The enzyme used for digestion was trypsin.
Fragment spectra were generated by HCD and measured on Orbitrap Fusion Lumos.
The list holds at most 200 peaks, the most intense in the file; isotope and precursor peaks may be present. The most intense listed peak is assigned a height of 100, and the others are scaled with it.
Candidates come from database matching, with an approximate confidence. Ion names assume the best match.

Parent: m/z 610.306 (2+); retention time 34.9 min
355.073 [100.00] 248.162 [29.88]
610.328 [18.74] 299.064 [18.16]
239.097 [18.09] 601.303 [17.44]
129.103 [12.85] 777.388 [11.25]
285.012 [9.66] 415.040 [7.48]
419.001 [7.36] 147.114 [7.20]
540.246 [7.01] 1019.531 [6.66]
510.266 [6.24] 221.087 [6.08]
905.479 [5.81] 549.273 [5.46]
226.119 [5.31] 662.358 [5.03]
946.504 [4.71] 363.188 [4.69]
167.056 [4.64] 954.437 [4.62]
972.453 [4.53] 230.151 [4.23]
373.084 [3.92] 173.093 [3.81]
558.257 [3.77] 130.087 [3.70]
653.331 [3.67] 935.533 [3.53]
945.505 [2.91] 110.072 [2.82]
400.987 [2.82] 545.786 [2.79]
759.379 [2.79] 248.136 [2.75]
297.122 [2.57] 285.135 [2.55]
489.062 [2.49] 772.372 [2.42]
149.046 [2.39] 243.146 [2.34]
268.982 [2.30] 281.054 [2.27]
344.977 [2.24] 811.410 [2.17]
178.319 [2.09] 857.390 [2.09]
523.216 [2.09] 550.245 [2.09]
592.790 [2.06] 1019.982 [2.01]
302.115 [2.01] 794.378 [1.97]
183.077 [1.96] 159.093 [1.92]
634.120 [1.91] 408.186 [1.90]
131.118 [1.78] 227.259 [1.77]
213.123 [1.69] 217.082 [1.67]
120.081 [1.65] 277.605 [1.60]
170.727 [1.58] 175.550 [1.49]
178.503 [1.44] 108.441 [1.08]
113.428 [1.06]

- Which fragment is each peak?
  147.114 is y1; 248.162 is y2; 363.188 is y3; 549.273 is y4; 662.358 is y5; 777.388 is y6; 905.479 is y7; 1019.531 is y8; 510.266 is y8++; 545.786 is y9++; 558.257 is b5; 972.453 is b8; 129.103 is y1-H2O; 130.087 is y1-NH3; 230.151 is y2-H2O; 759.379 is y6-H2O; 183.077 is b2-H2O; 297.122 is b3-H2O; 540.246 is b5-H2O; 653.331 is b6-H2O; 954.437 is b8-H2O; 173.093 is a2; 601.303 is parent-H2O++; 159.093 is imm W

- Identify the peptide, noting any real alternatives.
  EANKDLWDTK
Chance of being right: 0.99

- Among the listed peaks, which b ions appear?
  b5 and b8.

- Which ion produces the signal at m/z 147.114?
  mz=147.114; ion=y1; description=the last residue (K), charge 1+

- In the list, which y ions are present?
  y1, y2, y3, y4, y5, y6, y7, y8 and y9.

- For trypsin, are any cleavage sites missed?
  n = 1; after K4.